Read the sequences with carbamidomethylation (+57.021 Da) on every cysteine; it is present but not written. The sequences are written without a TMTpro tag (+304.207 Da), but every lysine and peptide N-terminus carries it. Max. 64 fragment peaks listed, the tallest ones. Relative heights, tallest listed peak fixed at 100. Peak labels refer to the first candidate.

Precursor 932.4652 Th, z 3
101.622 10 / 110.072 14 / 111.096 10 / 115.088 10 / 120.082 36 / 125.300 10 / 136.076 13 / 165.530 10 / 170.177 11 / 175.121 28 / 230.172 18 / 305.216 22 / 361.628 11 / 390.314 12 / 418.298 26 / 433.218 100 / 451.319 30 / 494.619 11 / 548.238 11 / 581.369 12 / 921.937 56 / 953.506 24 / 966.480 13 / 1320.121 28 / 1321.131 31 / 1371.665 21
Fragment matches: y1 (175.121); y4 (433.218); y5 (548.238); y9 (966.480); y12 (1371.665); y16(2+) (921.937); b1 (418.298); b2 (581.369); b5 (953.506); imm F (120.082); imm Y (136.076); tag ion (305.216)
Assignment: IYWADAREDYIEFASLDGSNR
Match probability: 0.90
Modifications: only the fixed ones
Monoisotopic mass: 2794.3523 Da
Precursor error: +7.7 ppm
Share of listed intensity explained: 63%
Measured neutral mass: 2794.374 Da
Residues the ladder does not order: W3-D5, A6-D9, Y10-E12, F13-L16, G18-N20

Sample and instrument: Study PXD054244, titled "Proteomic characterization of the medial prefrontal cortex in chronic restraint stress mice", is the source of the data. The sample comes from Mus musculus. Recorded for this sample: material: medial prefrontal cortex. Digestion: trypsin. The measurements were made on Orbitrap Fusion Lumos.